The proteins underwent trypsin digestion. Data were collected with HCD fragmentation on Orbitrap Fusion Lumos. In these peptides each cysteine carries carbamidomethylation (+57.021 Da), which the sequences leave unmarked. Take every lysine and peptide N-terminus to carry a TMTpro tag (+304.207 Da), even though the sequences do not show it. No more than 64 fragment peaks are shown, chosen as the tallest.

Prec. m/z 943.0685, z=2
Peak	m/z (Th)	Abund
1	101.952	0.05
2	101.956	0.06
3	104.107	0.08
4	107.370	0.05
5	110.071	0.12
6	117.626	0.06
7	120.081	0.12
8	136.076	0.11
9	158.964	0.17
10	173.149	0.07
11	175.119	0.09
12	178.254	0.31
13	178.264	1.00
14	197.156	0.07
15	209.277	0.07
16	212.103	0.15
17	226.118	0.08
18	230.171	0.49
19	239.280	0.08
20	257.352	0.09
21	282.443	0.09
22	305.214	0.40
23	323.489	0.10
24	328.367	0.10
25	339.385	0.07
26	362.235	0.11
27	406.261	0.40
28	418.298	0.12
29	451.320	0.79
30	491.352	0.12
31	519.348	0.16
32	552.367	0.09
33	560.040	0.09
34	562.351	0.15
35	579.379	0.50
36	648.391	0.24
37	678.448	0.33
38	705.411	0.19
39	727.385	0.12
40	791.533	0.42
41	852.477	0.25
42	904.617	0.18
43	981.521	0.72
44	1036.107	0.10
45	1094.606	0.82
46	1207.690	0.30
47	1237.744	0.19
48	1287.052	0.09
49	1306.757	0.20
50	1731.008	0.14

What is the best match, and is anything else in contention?
TIEGFEILVQK
Estimated confidence: 99%

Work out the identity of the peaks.
120.081 is immonium F; 305.214 is intact tag; 406.261 is b1; 451.320 is y1; 491.352 is a2; 519.348 is b2; 562.351 is y2-NH3; 579.379 is y2; 648.391 is b3; 678.448 is y3; 705.411 is b4; 791.533 is y4; 852.477 is b5; 904.617 is y5; 981.521 is b6; 1094.606 is b7; 1207.690 is b8; 1237.744 is y8; 1306.757 is b9

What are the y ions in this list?
y1, y2, y3, y4, y5 and y8.

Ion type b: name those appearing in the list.
b1, b2, b3, b4, b5, b6, b7, b8 and b9.

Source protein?
Myotubularin (Mtm1, Q9Z2C5), residues 399 to 409.

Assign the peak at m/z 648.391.
m/z 648.391 is assigned as b3, that is, the first 3 residues (TIE), charge 1+.